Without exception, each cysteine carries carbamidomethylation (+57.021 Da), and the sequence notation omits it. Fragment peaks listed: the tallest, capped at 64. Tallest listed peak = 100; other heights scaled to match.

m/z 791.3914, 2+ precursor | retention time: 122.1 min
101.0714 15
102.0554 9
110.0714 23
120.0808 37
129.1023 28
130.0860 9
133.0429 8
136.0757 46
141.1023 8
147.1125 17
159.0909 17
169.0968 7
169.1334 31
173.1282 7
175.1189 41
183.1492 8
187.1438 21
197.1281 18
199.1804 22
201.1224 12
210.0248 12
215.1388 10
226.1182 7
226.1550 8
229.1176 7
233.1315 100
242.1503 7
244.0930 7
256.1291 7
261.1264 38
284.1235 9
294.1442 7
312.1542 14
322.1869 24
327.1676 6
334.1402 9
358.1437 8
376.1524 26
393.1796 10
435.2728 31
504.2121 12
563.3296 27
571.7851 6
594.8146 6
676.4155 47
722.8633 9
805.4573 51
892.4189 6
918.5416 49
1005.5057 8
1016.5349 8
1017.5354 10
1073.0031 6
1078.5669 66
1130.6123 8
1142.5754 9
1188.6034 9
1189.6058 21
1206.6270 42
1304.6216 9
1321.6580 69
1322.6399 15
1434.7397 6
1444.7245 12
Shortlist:
  M(ox)LDQCLELQLFR | 99%
Mass error: -0.5 ppm; Intensity explained: 65%; Backbone bonds with an ion: 11 of 11; Protein match: Spectrin alpha chain, erythrocytic 1 (Spta1, P08032); Position in protein: 1388-1399; Taxon: Mus musculus; Order taken from the database: none
Peaks accounted for:
101.0714 15 imm. Q
102.0554 9 imm. E
110.0714 23 unassigned
120.0808 37 imm. F
129.1023 28 unassigned
130.0860 9 unassigned
133.0429 8 imm. C(cam)
136.0757 46 unassigned
141.1023 8 unassigned
147.1125 17 unassigned
159.0909 17 unassigned
169.0968 7 unassigned
169.1334 31 unassigned
173.1282 7 unassigned
175.1189 41 y1
183.1492 8 unassigned
187.1438 21 unassigned
197.1281 18 b2-CH4SO
199.1804 22 unassigned
201.1224 12 internal LD-CO
210.0248 12 unassigned
215.1388 10 unassigned
226.1182 7 unassigned
226.1550 8 unassigned
229.1176 7 internal LD
233.1315 100 a2
242.1503 7 internal LQ
244.0930 7 internal DQ
256.1291 7 unassigned
261.1264 38 b2
284.1235 9 unassigned
294.1442 7 unassigned
312.1542 14 b3-CH4SO
322.1869 24 y2
327.1676 6 unassigned
334.1402 9 unassigned
358.1437 8 b3-H2O
376.1524 26 b3
393.1796 10 unassigned
435.2728 31 y3
504.2121 12 b4
563.3296 27 y4
571.7851 6 unassigned
594.8146 6 y9-H2O²⁺
676.4155 47 y5
722.8633 9 unassigned
805.4573 51 y6
892.4189 6 unassigned
918.5416 49 y7
1005.5057 8 unassigned
1016.5349 8 unassigned
1017.5354 10 unassigned
1073.0031 6 unassigned
1078.5669 66 y8
1130.6123 8 unassigned
1142.5754 9 unassigned
1188.6034 9 unassigned
1189.6058 21 y9-NH3
1206.6270 42 y9
1304.6216 9 y10-NH3
1321.6580 69 y10
1322.6399 15 unassigned
1434.7397 6 y11
1444.7245 12 unassigned

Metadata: The analysed material came from Mus musculus. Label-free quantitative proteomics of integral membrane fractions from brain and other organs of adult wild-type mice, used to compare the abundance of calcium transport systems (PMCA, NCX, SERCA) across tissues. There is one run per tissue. Recorded for this sample: genotype: wild type; material: spleen; extract: integral membrane fraction (carbonate-extracted); time: adult. Cleavage enzyme: trypsin.